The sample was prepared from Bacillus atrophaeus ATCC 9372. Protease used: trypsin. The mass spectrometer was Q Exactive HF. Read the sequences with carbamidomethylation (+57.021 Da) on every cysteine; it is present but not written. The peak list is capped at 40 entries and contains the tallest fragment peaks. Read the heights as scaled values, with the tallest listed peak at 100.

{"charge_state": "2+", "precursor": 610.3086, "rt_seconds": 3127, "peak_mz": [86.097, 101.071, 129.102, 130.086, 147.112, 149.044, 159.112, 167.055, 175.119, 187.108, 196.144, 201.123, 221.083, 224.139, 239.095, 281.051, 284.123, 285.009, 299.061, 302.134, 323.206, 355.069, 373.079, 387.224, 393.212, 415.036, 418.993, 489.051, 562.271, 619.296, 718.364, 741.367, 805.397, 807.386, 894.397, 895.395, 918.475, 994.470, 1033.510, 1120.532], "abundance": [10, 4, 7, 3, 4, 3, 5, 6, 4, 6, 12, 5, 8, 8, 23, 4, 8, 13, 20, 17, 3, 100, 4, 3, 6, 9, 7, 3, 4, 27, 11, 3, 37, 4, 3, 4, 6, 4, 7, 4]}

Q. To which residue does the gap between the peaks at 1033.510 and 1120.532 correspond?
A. Measured gap 87.022 versus residue mass 87.032: a match to serine (S).

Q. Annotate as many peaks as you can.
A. 86.097 immonium L/I, 101.071 immonium Q, 159.112 a2+, 175.119 y1+, 187.108 b2+, 284.123 b3-H2O+, 302.134 b3+, 562.271 y4+, 619.296 y5+, 718.364 y6+, 805.397 y7+, 918.475 y8+, 1033.510 y9+, 1120.532 y10+

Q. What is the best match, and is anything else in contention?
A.
* VSDISVGMQQR 99%

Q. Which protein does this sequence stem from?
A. Carbohydrate ABC transporter (ATP-binding protein) (BATR1942_13625, A0ABN3ZH58), residues 138 to 148.

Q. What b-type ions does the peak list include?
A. b2 and b3.

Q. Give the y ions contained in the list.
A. y1, y4, y5, y6, y7, y8, y9 and y10.

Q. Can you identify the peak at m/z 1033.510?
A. The peak at m/z 1033.510 comes from y9+, that is, the last 9 residues (DISVGMQQR), charge 1+.